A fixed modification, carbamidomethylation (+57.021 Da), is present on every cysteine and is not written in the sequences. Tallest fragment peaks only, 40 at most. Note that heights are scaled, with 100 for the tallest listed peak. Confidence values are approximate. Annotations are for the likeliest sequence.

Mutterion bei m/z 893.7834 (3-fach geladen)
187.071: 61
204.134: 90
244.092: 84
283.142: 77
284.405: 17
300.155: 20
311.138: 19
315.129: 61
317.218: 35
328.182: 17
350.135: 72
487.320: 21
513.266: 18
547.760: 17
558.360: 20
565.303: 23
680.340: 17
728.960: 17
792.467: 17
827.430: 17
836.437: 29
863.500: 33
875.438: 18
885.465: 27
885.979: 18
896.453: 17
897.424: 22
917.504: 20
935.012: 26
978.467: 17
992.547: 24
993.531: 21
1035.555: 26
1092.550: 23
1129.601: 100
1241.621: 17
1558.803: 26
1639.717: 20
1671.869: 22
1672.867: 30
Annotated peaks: 187.071 b2, 204.134 y2, 244.092 internal NE, 283.142 internal YF-CO, 300.155 internal EAV, 311.138 internal YF, 315.129 internal NEA, 317.218 y3, 350.135 b3, 487.320 y5, 558.360 y6, 565.303 y11++, 792.467 y8, 827.430 y16-NH3++, 863.500 y9, 885.465 y17++, 935.012 y18++, 992.547 y10, 1129.601 y11
Potential peptides:
#1 GEYFNEAVVLDEAIHEAYAAGLLGK [high]
Mods: none | Molecular formula: C122H183N29O39 | Theoretical neutral mass: 2678.3228 Da | Precursor error: +2.1 ppm | Share of listed intensity explained: 66% | Backbone bonds with an ion: 12 of 24 | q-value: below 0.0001 | Species: Phaeodactylum tricornutum | Neutral mass: 2678.328 Da | Order taken from the database: G1-E2, F4-A7, V9-I14, Y18-A19, G21-L22, G24-K25

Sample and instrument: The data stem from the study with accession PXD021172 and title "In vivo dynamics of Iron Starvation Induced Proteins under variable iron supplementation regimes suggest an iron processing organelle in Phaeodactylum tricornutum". Species: Phaeodactylum tricornutum. Sample details: material: cells. The peptides come from proteins digested with trypsin. Run on Q Exactive Plus.